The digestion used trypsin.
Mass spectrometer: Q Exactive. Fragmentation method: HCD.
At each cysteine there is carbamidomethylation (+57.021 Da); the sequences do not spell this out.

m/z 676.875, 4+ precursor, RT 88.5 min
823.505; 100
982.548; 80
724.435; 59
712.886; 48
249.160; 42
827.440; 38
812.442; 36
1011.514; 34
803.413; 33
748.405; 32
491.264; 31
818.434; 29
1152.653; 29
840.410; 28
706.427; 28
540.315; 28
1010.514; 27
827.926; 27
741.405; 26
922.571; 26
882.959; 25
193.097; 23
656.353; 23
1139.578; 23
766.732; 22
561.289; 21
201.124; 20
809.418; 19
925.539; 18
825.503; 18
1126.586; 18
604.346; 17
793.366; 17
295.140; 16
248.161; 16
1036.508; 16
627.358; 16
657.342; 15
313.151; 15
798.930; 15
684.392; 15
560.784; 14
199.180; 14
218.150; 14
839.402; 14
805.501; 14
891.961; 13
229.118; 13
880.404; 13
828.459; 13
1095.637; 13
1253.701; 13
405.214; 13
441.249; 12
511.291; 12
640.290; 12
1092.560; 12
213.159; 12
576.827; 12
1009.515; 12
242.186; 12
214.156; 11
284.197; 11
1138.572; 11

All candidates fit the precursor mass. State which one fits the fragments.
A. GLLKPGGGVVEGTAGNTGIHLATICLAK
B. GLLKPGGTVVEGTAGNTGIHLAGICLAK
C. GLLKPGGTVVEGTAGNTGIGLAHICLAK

C fits best. Match counts for b and y ions: 4 for A, 18 for B and 20 for C.

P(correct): 99%
Ion assignments: 218.150 is y2+ | 491.264 is y4+ | 604.346 is y5+ | 741.405 is y6+ | 812.442 is y7+ | 982.548 is y9+ | 1095.637 is y10+ | 1152.653 is y11+ | 576.827 is y11++ | 1253.701 is y12+ | 627.358 is y12++ | 712.886 is y14++ | 748.405 is y15++ | 798.930 is y16++ | 827.440 is y17++ | 891.961 is y18++ | 284.197 is b3+ | 724.435 is b8+ | 823.505 is b9+ | 922.571 is b10+ | 201.124 is y2-NH3+ | 818.434 is y17-H2O++ | 882.959 is y18-H2O++ | 706.427 is b8-H2O+ | 229.118 is internal VE | 242.186 is internal LK | 313.151 is internal PGGT | 511.291 is internal PGGTVV